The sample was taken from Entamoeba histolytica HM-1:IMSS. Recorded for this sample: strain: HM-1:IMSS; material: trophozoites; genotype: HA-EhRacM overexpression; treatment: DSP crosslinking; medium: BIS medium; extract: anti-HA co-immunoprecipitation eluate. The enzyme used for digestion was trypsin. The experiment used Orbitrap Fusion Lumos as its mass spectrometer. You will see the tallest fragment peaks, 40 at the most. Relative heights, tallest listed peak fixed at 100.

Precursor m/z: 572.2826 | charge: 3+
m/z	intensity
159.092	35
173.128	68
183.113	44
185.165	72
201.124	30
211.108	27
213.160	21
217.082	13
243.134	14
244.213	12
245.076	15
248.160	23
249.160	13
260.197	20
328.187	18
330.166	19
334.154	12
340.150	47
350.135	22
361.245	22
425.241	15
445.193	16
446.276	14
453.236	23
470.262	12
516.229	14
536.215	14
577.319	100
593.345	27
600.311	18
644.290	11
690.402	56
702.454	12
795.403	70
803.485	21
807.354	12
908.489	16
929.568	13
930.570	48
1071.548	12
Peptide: SLEDAQYISDFWLK (confident, 99%)
Modifications: none
Theoretical neutral mass: 1713.8250 Da
Explained intensity: 43%
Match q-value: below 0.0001
Protein match: Antigenic protein P1 (EHI_015380, P20302)
Residues: 311-324
Observed mass: 1713.826 Da
Order not fixed by the main ion series: S1-L2, S9-D10, L13-K14
Fragment annotation: y2 +LK at 260.197, y3 +W at 446.276, y4 +F at 593.345, y6 +SD at 795.403, y7 +I at 908.489, y8 +Y at 1071.548, y9++ +Q at 600.311, b2 +SL at 201.124, b3 +E at 330.166, b4 +D at 445.193, b5 +A at 516.229, b6 +Q at 644.290, b7 +Y at 807.354, b2-H2O at 183.113, a2 at 173.128, int. SDF at 350.135, int. SDFW at 536.215, W immonium at 159.092